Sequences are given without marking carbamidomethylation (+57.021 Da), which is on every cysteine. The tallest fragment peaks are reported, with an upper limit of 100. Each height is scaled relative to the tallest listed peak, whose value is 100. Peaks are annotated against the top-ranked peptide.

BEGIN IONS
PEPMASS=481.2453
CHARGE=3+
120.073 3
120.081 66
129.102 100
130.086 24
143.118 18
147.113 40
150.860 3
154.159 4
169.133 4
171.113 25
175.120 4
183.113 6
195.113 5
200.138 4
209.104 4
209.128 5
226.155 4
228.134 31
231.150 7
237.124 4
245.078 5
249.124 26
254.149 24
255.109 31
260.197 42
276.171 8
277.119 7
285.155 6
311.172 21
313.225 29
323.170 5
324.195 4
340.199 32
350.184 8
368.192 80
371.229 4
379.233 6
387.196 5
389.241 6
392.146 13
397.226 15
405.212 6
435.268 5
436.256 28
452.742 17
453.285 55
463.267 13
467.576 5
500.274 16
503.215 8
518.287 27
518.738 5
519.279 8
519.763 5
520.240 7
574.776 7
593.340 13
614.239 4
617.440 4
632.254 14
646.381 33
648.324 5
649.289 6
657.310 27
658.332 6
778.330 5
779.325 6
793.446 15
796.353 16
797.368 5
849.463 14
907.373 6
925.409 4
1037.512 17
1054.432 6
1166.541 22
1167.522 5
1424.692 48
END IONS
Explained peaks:
147.113	y1 +K
260.197	y2 +L
389.241	y3 +E
518.287	y4 +E
646.381	y5 +K
793.446	y6 +F
397.226	y6^2+
1037.512	y8 +DE
1166.541	y9 +E
657.310	y10^2+ +F
276.171	b2 +KF
405.212	b3 +E
520.240	b4 +D
649.289	b5 +E
796.353	b6 +F
648.324	b10^2+
129.102	y1-18
130.086	y1-17
371.229	y3-18
500.274	y4-18
452.742	y7-18^2+
574.776	y9-18^2+
387.196	b3-18
503.215	b4-17
632.254	b5-17
778.330	b6-18
779.325	b6-17
518.738	b8-17^2+
392.146	int(FED)
120.081	immonium F
Match: KFEDEFKEELK (99%)
Molecular formula: C66H100N14O22 | Share of listed intensity explained: 47% | Bonds covered: 10 of 10 | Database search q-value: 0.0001 | Measured neutral mass: 1440.714 Da | Residues whose order the peaks leave open: none

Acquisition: Species in the dataset: Spodoptera frugiperda and Trichoplusia ni. Sample conditions: strain: High Five; material: cells; extract: tryptic peptides, high pH reversed-phase prefractionated; method: MaxQuant Andromeda peak list, HCD FTMS. Protein digestion was performed with trypsin. Fragment peaks have been charge-reduced to 1+ wherever their charge could be determined.